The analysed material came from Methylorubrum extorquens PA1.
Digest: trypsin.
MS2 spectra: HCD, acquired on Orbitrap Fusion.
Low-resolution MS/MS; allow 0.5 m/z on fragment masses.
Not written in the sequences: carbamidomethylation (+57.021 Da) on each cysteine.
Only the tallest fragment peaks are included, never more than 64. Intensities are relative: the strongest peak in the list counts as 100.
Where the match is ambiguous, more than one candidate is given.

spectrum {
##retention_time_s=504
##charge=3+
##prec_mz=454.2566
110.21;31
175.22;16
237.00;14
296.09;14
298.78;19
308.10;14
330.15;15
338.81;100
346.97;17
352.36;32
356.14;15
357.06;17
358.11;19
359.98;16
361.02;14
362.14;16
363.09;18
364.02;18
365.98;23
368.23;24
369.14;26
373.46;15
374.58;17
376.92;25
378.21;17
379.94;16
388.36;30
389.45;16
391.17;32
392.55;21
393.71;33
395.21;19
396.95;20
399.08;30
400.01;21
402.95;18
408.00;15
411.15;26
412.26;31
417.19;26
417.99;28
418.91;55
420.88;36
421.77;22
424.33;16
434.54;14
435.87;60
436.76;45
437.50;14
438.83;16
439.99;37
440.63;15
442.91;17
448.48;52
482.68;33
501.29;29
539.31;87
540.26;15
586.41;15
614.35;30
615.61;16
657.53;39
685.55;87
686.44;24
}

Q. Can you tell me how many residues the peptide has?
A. Peptide length = 13 residues.

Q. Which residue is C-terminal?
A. Arginine, R.

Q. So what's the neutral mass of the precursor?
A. 1359.748 Da, i.e. (m/z − 1.00728) × 3.

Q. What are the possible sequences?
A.
#1 RVSGTLAHGLHGR (99%)

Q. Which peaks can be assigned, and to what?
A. y6^2 at 338.81 | b7 at 685.55 | y5 at 539.31 | parent-18^3 at 448.48 | H immonium at 110.21 | b6 at 614.35 | b5 at 501.29 | y3 at 369.14 | b7 M+1 at 686.44 | y1 at 175.22 | y5 M+1 at 540.26

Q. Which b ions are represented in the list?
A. b5, b6 and b7.

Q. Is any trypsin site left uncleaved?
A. The chain stayed uncut after R1, which makes 1.

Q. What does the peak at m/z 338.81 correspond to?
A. m/z 338.81 is identified as y6^2, representing the last 6 residues (HGLHGR), charge 2+.